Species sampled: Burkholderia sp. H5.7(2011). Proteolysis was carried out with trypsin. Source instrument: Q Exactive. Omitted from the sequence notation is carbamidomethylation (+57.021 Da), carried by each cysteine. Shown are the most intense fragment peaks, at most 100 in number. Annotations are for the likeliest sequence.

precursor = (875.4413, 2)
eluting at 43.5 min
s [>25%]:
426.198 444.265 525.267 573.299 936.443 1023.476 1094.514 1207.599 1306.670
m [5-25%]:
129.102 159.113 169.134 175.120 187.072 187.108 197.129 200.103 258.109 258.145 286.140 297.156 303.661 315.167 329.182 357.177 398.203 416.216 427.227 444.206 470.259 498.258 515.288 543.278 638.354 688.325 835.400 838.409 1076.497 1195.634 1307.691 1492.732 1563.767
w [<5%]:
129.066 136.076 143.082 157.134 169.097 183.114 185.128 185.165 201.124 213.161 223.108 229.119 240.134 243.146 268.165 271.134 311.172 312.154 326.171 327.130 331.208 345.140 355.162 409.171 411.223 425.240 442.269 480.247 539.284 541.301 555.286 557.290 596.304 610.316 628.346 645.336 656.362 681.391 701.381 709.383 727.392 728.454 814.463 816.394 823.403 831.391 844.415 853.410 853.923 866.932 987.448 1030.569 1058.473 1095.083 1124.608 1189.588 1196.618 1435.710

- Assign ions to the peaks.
  175.120	y1
573.299	y5
688.325	y6
835.400	y7
936.443	y8
1023.476	y9
1094.514	y10
1207.599	y11
1306.670	y12
1435.710	y13
1492.732	y14
1563.767	y15
187.108	b2
258.145	b3
315.167	b4
444.206	b5
543.278	b6
656.362	b7
427.227	y4-17
555.286	y5-18
1076.497	y10-18
1189.588	y11-18
823.403	y16-17^2
169.097	b2-18
240.134	b3-18
297.156	b4-18
426.198	b5-18
525.267	b6-18
638.354	b7-18
709.383	b8-18
159.113	a2
416.216	a5
866.932	precursor-17^2
129.066	AG internal
157.134	IA-28 internal
185.128	IA internal
185.165	VI-28 internal
187.072	GE internal
201.124	EV-28 internal
213.161	VI internal
229.119	EV internal
258.109	AGE internal
286.140	GEV internal
357.177	VAGE internal

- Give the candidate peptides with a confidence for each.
  SVAGEVIASTFDEPATR
Est. probability: 99%

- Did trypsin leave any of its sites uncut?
  The peptide contains none.